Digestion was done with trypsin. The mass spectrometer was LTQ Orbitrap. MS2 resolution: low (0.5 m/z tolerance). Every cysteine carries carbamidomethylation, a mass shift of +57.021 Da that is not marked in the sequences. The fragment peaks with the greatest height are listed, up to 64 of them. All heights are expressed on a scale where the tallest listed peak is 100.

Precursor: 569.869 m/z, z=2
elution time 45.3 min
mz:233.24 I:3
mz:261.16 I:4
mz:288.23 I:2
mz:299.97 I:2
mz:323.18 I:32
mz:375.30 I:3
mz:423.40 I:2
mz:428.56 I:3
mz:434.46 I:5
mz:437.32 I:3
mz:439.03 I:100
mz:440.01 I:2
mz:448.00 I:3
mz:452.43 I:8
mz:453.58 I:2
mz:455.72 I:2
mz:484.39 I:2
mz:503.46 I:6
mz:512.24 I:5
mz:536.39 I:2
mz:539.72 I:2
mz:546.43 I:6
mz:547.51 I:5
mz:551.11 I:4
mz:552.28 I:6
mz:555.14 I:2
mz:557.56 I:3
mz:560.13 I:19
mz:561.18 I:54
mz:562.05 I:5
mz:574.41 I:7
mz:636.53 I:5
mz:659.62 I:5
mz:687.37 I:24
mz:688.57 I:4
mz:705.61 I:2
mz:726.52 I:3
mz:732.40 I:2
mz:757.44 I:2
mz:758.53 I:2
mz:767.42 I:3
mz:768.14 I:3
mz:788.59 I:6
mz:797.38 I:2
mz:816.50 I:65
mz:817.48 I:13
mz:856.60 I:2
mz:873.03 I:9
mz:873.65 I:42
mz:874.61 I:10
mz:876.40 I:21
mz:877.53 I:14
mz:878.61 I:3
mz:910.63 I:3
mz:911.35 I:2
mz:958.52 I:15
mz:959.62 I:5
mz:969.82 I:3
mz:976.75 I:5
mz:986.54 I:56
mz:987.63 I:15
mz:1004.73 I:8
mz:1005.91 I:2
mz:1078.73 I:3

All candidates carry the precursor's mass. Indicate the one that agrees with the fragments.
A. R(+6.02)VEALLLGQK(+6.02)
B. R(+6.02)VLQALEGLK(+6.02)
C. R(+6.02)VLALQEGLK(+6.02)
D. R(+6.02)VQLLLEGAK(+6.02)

Chosen: B (R(+6.02)VLQALEGLK(+6.02)).

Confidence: almost certain
Annotated peaks:
* 323.18 = y3
* 375.30 = b3
* 439.03 = y8(2+)
* 452.43 = y4
* 453.58 = y4 iso1
* 503.46 = b4
* 561.18 = p-18(2+)
* 574.41 = b5
* 636.53 = y6
* 687.37 = b6
* 688.57 = b6 iso1
* 816.50 = b7
* 817.48 = b7 iso1
* 856.60 = b8-17
* 873.65 = b8
* 874.61 = b8 iso1
* 958.52 = y9-18 or a9
* 976.75 = y9
* 986.54 = b9
* 987.63 = b9 iso1